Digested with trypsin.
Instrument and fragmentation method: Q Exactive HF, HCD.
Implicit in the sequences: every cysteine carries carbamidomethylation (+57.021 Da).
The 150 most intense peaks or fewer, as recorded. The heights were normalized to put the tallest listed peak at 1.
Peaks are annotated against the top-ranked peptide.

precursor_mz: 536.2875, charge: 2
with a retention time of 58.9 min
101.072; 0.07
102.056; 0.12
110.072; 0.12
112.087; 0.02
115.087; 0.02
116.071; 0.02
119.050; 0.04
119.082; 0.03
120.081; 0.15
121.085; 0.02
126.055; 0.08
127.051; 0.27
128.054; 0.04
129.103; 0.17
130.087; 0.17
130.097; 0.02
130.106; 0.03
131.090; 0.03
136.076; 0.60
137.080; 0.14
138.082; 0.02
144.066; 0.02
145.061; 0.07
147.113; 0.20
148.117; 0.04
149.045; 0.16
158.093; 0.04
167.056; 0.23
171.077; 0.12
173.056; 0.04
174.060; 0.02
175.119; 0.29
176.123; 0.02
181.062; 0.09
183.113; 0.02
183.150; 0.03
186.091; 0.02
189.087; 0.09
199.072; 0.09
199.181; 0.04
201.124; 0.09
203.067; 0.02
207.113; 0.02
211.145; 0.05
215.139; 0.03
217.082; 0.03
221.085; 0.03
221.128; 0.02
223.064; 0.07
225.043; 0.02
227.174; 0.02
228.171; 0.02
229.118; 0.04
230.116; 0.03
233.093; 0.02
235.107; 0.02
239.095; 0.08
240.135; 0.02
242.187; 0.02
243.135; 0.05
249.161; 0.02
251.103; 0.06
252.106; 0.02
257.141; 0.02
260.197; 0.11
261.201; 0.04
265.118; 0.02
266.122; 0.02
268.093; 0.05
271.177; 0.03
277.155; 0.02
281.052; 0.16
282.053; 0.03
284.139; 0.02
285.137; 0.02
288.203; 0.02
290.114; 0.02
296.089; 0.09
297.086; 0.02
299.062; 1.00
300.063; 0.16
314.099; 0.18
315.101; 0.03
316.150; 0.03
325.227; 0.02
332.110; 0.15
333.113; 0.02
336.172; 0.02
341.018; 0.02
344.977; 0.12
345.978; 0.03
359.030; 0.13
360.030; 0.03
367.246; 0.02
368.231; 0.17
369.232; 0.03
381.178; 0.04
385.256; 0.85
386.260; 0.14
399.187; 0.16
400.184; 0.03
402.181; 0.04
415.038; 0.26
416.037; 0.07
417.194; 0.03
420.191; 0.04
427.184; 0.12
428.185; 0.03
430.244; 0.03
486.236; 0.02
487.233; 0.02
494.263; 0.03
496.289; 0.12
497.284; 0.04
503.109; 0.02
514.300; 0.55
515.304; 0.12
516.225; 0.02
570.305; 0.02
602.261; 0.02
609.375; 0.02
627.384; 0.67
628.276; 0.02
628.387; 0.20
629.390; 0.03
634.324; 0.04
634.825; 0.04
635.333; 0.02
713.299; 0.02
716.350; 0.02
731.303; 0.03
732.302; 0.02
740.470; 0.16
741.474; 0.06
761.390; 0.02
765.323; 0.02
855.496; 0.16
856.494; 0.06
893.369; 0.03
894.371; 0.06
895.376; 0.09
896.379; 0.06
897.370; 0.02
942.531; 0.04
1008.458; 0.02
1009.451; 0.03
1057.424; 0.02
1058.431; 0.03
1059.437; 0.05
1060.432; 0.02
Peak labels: 102.056 a1, 112.087 imm(R-NH3), 158.093 y1-NH3, 175.119 y1, 176.123 y1 isotope, 189.087 a2, 199.072 b2-H2O, 217.082 b2, 271.177 y2-NH3, 288.203 y2, 314.099 b3-H2O, 315.101 b3-H2O isotope, 316.150 internal-SDL, 332.110 b3, 333.113 b3 isotope, 367.246 y3-H2O, 368.231 y3-NH3, 369.232 y3-NH3 isotope, 385.256 y3, 386.260 y3 isotope, 427.184 b4-H2O, 428.185 b4-H2O isotope, 496.289 y4-H2O, 514.300 y4, 515.304 y4 isotope, 609.375 y5-H2O, 627.384 y5, 628.387 y5 isotope, 629.390 y5 2nd isotope, 740.470 y6, 741.474 y6 isotope, 855.496 y7, 856.494 y7 isotope, 942.531 y8
What it could be:
1) ESDLLEPLR (confident)
Modified residues: none; Formula: C46H78N12O17; Calculated mass: 1070.5608 Da; Precursor mass error: -0.3 ppm; Bonds covered: 8 of 8; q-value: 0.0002; Observed mass: 1070.560 Da; Order not shown by the fragments: none